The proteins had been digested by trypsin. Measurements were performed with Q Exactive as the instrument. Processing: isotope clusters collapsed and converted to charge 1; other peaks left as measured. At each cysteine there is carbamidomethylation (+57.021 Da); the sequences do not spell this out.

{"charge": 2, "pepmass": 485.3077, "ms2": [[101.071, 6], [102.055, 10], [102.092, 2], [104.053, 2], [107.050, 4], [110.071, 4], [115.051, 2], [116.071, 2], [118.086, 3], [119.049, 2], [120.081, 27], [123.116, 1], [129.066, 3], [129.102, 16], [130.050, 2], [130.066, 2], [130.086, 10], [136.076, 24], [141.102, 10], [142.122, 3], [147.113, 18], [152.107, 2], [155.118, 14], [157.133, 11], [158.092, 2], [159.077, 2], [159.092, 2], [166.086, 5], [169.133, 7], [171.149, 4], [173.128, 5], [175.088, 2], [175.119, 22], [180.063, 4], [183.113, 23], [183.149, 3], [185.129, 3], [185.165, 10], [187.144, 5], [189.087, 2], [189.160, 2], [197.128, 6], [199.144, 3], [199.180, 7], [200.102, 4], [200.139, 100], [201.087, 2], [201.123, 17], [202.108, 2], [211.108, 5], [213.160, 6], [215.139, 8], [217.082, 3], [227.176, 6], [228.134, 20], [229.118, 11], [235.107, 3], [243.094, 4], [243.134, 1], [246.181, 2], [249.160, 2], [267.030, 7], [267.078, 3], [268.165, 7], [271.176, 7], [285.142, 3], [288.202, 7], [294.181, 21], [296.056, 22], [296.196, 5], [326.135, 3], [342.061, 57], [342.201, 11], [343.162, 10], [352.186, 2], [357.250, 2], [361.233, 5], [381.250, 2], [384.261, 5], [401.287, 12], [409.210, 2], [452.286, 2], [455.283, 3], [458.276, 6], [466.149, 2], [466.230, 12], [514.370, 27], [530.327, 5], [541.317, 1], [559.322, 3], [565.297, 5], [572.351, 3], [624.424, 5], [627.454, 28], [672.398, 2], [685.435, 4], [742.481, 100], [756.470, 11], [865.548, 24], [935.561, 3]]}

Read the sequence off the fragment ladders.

Neutral precursor mass: 968.601 Da, from m/z 485.3077 at charge 2+.

y series, C-terminal residue first, counted from water plus a proton (19.018):
y1 175.119: +156.101 = R
y2 288.202: +113.083 = L/I
y3 401.287: +113.085 = L/I
y4 514.370: +113.083 = L/I
y5 627.454: +113.084 = L/I
y6 742.481: +115.027 = D
The whole peptide (MH+) lies 227.13 above the last y ion, matching possibly A + R, or L/I + N, or Q + V

From a start of one proton (1.007), the b ions read from the N-terminal end:
b2 228.134: +227.127 = possibly A + R, or L/I + N, or Q + V
b3 343.162: +115.028 = D

Together the steps give <gap 227.127>DLLLLR, with each open stretch written as its mass. Each L may be isoleucine.

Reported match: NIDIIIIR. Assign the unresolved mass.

NI accounts for the 227.127 gap (calc. 227.127).
Whole peptide: calculated 968.602 Da, measured 968.601.

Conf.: 0.99
Fragment matches:
a2+	200.139
y6+	742.481
y5+	627.454
y4+	514.370
y1+	175.119
b2+	228.134
y3+	401.287
int IDI	342.201
b3+	343.162
y2-NH3+	271.176
y2+	288.202
y3-NH3+	384.261
b2-NH3+	211.108
int IDII	455.283
b3-NH3+	326.135
y1-NH3+	158.092